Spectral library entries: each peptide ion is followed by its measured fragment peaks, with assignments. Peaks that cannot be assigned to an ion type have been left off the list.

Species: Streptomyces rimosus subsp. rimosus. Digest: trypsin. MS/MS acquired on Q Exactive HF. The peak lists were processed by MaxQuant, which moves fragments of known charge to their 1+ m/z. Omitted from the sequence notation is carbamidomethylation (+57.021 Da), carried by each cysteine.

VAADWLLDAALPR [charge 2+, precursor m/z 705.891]
[755.443, 100] y7 | [868.527, 80] y8 | [171.113, 64] b2 | [527.333, 64] y5 | [642.359, 57] y6
[1054.608, 43] y9 | [272.173, 39] y2 | [143.118, 33] a2 | [159.092, 32] Imm-W | [1169.635, 32] y10
[1240.672, 28] y11 | [357.178, 19] b4 | [255.146, 16] y2-NH3 | [456.294, 15] y4 | [258.109, 14] internal AAD
[385.256, 14] y3 | [373.151, 14] internal ADW | [302.114, 13] internal DW | [175.120, 11] y1 | [515.264, 10] a5
[444.187, 10] internal AADW | [242.151, 10] b3 | [300.174, 8] internal WL | [486.236, 8] internal ADWL | [543.257, 8] b5
[1311.705, 7] y12 | [415.199, 7] internal DWL | [371.194, 6] internal LDAA | [274.120, 5] internal DW-CO | [656.342, 5] b6
[368.232, 4] y3-NH3 | [143.082, 3] internal AA | [625.331, 2] y6-NH3 | [115.087, 2] internal AA-CO
Assignment confidence: secure

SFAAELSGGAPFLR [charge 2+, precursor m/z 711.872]
[804.437, 100] y8 | [717.406, 51] y7 | [917.522, 50] y9 | [235.108, 39] b2 | [306.146, 38] b3
[1046.565, 38] y10 | [207.113, 32] a2 | [120.081, 30] Imm-F | [175.120, 27] y1 | [1117.601, 23] y11
[532.328, 20] y4 | [601.296, 17] b6-H2O | [1188.637, 13] y12 | [272.124, 13] internal AAE | [660.385, 13] y6
[143.082, 13] internal AA | [377.183, 12] b4 | [102.056, 10] Imm-E | [515.301, 10] y4-NH3 | [201.087, 9] internal AE
[488.210, 7] b5-H2O | [506.222, 7] b5 | [359.173, 7] b4-H2O | [115.087, 7] internal AA-CO | [201.124, 7] internal LS
[183.114, 5] internal LS-H2O
Assignment confidence: secure

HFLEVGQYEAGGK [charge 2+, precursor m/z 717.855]
[110.072, 100] Imm-H | [285.135, 42] b2 | [257.141, 33] a2 | [129.103, 28] y1-H2O | [1150.572, 24] y11
[1297.658, 17] y12 | [332.194, 17] y4 | [380.208, 15] b3-H2O | [809.376, 14] y8 | [147.113, 13] y1
[261.156, 11] y3 | [120.082, 10] Imm-F | [624.302, 9] y6 | [1037.498, 8] y10 | [908.451, 8] y9
[101.072, 7] Imm-Q | [626.331, 7] b5 | [527.262, 7] b4 | [811.407, 6] b7 | [186.123, 6] y2-H2O
[461.234, 6] y5 | [136.075, 5] Imm-Y | [244.129, 5] y3-NH3 | [130.086, 5] y1-NH3
Assignment confidence: secure